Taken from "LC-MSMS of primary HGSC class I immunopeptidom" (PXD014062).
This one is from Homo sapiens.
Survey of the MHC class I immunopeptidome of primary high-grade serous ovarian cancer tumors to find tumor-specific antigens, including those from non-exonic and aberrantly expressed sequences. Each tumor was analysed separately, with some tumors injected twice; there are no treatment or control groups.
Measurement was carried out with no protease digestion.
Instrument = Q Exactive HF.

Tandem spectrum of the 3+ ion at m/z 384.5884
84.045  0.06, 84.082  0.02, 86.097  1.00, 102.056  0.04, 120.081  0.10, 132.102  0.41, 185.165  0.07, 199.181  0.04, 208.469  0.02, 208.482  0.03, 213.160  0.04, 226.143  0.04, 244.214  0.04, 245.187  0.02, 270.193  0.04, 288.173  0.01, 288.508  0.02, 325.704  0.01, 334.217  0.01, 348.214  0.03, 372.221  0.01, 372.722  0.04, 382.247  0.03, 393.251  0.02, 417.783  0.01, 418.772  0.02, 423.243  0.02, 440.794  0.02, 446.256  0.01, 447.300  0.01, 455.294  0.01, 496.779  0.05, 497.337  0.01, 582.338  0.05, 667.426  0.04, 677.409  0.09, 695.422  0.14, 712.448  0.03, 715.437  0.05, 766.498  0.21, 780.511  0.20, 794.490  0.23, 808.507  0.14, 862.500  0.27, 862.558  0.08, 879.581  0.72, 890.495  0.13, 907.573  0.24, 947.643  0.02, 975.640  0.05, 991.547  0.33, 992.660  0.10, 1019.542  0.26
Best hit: VLRPGTALVLL
Est. probability: 0.55
Lower-ranked matches: APREKIVILL (0.35)
Observed mass: 1150.743 Da
Explained peaks under the best match: imm L/I at 86.097; y1 at 132.102; a2 at 185.165; b2 at 213.160; y2 at 245.187; b7 2+ at 348.214; a7 at 667.426; b7-H2O at 677.409; b7 at 695.422; a8 at 780.511; b8 at 808.507; a9 at 879.581; b9 at 907.573